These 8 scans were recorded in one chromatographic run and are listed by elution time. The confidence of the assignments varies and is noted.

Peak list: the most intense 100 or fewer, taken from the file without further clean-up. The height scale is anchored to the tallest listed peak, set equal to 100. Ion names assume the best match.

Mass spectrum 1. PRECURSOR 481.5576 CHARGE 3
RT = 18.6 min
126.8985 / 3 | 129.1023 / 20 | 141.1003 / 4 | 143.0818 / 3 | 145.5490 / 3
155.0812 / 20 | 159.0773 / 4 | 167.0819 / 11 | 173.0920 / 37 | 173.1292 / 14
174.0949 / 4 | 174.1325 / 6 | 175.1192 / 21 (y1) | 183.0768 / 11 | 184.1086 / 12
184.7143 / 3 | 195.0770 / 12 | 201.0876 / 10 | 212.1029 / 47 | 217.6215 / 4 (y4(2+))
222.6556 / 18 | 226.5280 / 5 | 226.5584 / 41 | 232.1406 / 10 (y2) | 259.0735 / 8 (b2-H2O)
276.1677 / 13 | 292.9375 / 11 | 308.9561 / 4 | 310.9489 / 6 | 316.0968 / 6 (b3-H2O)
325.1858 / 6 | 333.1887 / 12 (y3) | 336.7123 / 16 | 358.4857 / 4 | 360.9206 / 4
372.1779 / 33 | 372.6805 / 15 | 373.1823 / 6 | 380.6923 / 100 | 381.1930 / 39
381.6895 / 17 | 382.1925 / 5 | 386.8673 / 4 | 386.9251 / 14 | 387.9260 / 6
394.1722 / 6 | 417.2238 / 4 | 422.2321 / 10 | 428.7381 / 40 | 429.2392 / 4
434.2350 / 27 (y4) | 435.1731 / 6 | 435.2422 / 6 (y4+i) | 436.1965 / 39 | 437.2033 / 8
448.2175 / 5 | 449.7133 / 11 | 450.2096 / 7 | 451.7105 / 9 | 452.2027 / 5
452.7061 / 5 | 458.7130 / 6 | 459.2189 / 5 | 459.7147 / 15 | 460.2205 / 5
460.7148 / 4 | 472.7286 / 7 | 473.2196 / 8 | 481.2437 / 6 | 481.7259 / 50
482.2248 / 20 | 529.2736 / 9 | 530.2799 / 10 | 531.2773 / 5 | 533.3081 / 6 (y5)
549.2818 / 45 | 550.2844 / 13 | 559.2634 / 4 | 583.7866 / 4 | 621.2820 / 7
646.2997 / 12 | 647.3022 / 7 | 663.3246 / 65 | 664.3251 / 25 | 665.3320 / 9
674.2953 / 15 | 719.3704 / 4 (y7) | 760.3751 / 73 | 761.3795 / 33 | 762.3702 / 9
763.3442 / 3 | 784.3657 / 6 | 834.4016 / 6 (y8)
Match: EM(ox)GFKDGEVTTGR
Match confidence: fairly high
Could also be: none
PTMs: oxidation on M2
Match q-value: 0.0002
Protein match: Intradiol ring-cleavage dioxygenases domain-containing protein (FOMPIDRAFT_1123737, S8FNJ1)
Measured neutral mass: 1441.651 Da
Residues whose order the peaks leave open: E1-K5, G7-E8
Looks chimeric with: EAPNLC(cam)TR/2 at m/z 480.73, with 201.0876 is b2, 276.1677 is y2, 436.1965 is y3, 549.2818 is y4, 663.3246 is y5, 760.3751 is y6

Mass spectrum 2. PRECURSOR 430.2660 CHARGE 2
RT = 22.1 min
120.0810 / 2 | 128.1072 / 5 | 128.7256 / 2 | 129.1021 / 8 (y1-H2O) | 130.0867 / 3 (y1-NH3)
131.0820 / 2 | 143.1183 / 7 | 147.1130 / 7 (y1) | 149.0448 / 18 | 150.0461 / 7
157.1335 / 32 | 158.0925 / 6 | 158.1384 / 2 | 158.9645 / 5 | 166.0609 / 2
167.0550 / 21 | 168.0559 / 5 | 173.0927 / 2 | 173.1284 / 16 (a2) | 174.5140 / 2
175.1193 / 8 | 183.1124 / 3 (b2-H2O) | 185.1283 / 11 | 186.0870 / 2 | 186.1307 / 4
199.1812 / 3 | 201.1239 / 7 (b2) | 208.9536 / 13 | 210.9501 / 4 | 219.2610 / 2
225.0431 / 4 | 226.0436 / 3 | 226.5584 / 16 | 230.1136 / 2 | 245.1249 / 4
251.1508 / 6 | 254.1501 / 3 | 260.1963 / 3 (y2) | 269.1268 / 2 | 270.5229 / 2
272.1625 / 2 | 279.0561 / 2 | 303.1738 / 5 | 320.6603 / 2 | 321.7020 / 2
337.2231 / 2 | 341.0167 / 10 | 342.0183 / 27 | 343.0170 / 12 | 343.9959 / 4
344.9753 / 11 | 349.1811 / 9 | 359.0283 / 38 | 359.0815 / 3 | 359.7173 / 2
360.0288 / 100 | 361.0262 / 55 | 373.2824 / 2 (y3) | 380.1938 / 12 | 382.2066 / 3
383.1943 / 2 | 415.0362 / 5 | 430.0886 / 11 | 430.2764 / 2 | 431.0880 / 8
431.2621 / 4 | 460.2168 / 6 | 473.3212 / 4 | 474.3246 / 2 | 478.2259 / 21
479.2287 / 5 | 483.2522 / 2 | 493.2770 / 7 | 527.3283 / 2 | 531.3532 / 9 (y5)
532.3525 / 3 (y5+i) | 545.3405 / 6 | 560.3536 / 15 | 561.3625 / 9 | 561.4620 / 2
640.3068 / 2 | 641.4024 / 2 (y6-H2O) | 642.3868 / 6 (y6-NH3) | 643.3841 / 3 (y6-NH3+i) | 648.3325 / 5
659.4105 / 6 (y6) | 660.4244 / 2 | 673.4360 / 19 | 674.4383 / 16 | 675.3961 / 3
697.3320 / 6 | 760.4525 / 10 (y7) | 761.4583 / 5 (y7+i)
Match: VTQGTLLK
Match confidence: fairly high
Could also be: none
PTMs: none
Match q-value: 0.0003
Protein match: dihydroxy-acid dehydratase (FOMPIDRAFT_1139423, S8EJI8)
Measured neutral mass: 858.517 Da
Residues whose order the peaks leave open: G4-T5
Looks chimeric with: LHEIM(ox)GIESSR/3 at m/z 429.88, with 175.1193 is y1, 251.1508 is b2, 349.1811 is y3, 380.1938 is b3, 478.2259 is y4, 493.2770 is b4, 648.3325 is y6, 697.3320 is b6

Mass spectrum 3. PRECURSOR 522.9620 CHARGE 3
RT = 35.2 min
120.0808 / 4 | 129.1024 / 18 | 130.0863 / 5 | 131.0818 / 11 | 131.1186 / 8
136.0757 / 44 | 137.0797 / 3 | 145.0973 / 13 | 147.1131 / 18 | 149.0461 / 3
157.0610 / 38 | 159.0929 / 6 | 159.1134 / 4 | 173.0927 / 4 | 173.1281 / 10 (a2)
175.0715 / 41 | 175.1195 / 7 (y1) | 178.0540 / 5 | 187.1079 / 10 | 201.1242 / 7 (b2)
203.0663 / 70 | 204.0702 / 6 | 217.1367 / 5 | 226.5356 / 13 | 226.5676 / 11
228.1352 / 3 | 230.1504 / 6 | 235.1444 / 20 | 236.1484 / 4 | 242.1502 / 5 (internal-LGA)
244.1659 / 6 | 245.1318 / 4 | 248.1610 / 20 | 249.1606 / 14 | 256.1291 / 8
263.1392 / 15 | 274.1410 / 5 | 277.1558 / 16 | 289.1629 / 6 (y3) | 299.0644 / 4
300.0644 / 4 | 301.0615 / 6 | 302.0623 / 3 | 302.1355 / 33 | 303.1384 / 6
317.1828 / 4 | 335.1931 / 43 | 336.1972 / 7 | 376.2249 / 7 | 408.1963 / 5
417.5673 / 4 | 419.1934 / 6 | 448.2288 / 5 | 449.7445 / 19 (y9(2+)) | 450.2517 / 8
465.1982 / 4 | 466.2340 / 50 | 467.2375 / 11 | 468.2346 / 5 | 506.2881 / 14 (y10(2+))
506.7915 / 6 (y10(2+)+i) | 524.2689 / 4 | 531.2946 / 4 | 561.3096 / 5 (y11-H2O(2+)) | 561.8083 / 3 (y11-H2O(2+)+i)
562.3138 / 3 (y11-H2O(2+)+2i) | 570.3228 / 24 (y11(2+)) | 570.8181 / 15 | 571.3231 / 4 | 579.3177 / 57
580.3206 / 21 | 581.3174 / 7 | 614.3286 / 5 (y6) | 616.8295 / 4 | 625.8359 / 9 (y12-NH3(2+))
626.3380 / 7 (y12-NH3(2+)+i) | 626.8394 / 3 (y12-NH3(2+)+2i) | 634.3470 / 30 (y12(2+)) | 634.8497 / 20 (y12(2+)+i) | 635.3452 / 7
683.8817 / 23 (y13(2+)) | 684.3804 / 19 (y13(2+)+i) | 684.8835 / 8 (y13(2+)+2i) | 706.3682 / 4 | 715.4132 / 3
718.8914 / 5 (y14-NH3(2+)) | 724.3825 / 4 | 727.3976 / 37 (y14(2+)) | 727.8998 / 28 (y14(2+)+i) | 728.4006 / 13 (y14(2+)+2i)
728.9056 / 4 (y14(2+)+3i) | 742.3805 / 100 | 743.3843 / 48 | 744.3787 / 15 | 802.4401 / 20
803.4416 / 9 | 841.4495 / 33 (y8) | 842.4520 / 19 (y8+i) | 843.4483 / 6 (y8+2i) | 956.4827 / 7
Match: LSVQQLGARPVEGGR
Match confidence: high
Could also be: none
PTMs: none
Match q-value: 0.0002
Protein match: Chitin-binding type-3 domain-containing protein (FOMPIDRAFT_159093, S8EQV6)
Measured neutral mass: 1565.864 Da
Residues whose order the peaks leave open: A8-R9, P10-E12
Looks chimeric with: SDVYIMSTK/2 at m/z 522.26, with 147.1131 is y1, 203.0663 is b2, 248.1610 is y2, 302.1355 is b3, 335.1931 is y3, 465.1982 is b4, 466.2340 is y4, 579.3177 is y5, 742.3805 is y6, 956.4827 is y8

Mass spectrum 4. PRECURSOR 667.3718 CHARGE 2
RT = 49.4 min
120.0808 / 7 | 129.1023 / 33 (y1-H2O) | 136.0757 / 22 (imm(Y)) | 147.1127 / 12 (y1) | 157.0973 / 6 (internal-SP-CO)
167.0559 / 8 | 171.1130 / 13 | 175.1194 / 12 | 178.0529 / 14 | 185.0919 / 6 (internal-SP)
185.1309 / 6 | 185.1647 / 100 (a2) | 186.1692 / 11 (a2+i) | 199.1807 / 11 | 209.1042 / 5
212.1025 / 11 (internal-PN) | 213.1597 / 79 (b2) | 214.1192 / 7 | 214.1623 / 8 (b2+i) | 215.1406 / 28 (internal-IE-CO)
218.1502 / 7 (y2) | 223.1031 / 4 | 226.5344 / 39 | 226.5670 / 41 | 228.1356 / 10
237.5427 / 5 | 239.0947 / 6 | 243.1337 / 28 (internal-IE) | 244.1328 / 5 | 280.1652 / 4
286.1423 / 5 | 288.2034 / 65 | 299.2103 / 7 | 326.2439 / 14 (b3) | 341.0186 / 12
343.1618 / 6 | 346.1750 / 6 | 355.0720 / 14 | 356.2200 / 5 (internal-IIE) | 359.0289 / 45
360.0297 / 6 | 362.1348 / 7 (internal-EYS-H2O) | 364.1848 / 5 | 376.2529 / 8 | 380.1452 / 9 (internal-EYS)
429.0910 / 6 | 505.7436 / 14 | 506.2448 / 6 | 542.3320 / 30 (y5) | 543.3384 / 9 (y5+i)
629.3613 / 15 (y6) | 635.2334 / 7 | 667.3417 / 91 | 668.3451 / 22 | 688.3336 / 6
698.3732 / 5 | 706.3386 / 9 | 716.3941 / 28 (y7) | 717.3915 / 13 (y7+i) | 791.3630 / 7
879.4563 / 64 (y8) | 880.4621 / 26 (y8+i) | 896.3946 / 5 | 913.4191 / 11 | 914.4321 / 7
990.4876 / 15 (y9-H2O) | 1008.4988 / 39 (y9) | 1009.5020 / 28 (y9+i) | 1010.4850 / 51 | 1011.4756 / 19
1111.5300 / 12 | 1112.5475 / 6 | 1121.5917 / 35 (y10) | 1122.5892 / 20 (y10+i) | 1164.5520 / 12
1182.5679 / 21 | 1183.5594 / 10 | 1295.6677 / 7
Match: VIIEYSSPNIAK
Match confidence: high
Could also be: none
PTMs: none
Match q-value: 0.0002
Protein match: arginine--tRNA ligase (FOMPIDRAFT_1119011, S8FVF7)
Measured neutral mass: 1332.729 Da
Residues whose order the peaks leave open: V1-I2, P8-I10
Looks chimeric with: IGGVESYIATPSGDYDKTK/3 at m/z 667.67, with 171.1130 is b2, 228.1356 is b3, 376.2529 is y3, 706.3386 is b7, 1010.4850 is y9, 1111.5300 is y10, 1182.5679 is y11

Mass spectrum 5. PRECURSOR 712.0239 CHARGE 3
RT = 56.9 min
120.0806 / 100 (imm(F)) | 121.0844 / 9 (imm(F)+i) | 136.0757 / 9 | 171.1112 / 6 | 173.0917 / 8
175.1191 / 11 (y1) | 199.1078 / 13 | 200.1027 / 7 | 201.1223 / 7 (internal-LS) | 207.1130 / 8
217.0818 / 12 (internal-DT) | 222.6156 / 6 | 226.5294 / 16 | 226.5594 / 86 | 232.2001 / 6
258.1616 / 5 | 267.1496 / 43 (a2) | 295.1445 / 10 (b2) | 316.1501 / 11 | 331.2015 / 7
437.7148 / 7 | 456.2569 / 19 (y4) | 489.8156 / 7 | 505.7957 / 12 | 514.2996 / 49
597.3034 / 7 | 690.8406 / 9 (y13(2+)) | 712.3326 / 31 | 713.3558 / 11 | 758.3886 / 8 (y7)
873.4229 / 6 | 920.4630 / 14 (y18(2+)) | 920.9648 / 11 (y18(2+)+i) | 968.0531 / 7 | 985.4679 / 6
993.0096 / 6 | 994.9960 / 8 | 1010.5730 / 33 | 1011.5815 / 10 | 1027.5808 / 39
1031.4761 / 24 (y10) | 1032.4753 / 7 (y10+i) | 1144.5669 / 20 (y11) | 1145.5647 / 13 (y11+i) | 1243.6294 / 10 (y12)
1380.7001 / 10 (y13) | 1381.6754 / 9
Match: FFTGSTIHVLSADTNSPPSR
Match confidence: fairly high
Could also be: none
PTMs: none
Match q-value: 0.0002
Protein match: Histidine biosynthesis trifunctional protein (FOMPIDRAFT_1115473, S8EFG9)
Measured neutral mass: 2133.050 Da
Residues whose order the peaks leave open: T3-I7, S11-D13, T14-S16, P17-S19

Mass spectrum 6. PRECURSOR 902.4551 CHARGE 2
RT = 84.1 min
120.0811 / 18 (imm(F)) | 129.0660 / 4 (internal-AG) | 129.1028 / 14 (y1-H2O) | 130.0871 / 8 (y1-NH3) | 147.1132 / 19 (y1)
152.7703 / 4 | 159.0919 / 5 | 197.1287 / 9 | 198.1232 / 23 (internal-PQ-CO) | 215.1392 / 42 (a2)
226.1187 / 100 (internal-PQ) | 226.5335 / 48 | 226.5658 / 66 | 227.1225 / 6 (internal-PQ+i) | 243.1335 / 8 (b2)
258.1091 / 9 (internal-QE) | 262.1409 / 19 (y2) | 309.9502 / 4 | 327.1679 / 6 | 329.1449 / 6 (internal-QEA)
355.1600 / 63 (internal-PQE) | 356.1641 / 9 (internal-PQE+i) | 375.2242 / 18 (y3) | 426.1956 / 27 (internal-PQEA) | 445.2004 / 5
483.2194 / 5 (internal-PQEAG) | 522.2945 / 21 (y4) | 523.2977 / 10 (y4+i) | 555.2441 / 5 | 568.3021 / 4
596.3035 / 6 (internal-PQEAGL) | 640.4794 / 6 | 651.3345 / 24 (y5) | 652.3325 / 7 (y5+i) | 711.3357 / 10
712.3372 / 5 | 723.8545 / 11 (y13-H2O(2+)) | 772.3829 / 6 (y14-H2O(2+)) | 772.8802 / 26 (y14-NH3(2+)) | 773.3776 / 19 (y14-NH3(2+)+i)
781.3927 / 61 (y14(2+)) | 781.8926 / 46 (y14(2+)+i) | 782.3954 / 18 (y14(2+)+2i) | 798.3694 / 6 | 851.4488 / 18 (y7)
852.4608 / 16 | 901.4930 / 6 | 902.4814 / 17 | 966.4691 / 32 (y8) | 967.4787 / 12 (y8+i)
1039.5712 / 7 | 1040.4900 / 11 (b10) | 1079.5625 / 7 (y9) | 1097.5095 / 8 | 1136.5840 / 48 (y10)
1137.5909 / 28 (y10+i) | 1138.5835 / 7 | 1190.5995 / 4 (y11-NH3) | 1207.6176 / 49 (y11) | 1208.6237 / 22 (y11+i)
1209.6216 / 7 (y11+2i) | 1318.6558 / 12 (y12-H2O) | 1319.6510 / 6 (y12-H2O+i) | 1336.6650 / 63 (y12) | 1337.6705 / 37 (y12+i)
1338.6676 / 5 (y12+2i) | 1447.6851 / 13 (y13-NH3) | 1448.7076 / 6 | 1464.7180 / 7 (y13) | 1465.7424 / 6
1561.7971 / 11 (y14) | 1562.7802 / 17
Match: EIPQEAGLDSIEFLDK
Match confidence: high
Could also be: none
PTMs: none
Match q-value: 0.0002
Protein match: Succinate dehydrogenase [ubiquinone] flavoprotein subunit, mitochondrial (FOMPIDRAFT_1024584, S8E591)
Measured neutral mass: 1802.896 Da
Residues whose order the peaks leave open: E1-I2

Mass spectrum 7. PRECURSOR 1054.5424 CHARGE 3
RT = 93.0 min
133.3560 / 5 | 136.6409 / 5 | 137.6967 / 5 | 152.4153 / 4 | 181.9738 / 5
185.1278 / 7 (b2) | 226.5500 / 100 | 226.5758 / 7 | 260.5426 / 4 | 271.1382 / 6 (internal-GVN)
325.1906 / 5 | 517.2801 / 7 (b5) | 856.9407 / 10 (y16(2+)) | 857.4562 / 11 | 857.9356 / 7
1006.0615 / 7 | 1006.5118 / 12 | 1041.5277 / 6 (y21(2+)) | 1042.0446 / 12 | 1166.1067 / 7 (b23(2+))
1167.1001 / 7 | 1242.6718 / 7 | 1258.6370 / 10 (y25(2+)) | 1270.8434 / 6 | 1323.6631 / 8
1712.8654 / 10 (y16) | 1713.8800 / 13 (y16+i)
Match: ALANFESVTFAGAAVPDDLGDRLTEAGVNIK
Match confidence: low
Could also be: none
Measured neutral mass: 3160.605 Da

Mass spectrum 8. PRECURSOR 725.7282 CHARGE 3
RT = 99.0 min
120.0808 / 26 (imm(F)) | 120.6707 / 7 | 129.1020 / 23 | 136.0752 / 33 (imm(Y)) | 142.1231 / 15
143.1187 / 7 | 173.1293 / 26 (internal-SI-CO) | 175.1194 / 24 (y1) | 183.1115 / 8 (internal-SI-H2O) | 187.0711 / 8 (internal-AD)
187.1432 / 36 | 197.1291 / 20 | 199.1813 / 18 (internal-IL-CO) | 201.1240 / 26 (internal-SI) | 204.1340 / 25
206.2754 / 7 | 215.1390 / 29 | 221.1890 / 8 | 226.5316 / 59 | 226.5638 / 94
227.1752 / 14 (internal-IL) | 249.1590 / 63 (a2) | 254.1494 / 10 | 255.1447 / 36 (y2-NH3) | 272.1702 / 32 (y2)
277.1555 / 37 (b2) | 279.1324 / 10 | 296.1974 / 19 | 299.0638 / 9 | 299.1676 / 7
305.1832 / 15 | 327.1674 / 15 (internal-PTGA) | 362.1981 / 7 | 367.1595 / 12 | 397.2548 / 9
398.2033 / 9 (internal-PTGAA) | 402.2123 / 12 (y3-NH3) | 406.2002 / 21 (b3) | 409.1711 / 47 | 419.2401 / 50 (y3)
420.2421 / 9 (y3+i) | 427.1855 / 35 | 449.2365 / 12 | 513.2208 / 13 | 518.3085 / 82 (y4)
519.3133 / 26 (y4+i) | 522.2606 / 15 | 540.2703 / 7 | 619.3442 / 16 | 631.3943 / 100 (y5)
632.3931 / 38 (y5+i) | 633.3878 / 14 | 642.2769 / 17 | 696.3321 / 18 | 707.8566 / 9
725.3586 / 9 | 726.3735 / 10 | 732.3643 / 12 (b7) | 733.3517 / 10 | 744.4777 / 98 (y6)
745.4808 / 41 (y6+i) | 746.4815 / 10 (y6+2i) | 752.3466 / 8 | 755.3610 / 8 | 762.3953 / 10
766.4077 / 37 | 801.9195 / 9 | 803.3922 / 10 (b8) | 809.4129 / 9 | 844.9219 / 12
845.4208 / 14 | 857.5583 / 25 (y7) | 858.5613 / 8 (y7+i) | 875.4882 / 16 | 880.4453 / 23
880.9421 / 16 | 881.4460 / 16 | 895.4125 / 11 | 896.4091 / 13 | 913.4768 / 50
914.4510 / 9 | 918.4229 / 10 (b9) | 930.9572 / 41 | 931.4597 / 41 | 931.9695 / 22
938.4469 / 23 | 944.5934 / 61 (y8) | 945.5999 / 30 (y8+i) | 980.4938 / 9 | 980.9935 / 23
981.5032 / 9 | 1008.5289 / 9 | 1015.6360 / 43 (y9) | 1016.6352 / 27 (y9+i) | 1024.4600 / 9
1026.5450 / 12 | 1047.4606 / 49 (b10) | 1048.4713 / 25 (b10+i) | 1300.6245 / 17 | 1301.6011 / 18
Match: IYEPTGAADELASILLVFPR
Match confidence: high
Could also be: none
PTMs: none
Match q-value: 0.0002
Protein match: D-xylose 1-dehydrogenase (NADP(+), D-xylono-1,5-lactone-forming) (FOMPIDRAFT_153473, S8G5G5)
Measured neutral mass: 2174.163 Da
Residues whose order the peaks leave open: I1-Y2, P4-A7

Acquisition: The sample originates from Fomitopsis pinicola. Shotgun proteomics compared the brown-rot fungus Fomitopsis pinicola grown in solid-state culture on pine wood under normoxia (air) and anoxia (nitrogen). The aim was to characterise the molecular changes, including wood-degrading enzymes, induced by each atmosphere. Proteins were digested with trypsin. Source instrument: Orbitrap Exploris 480.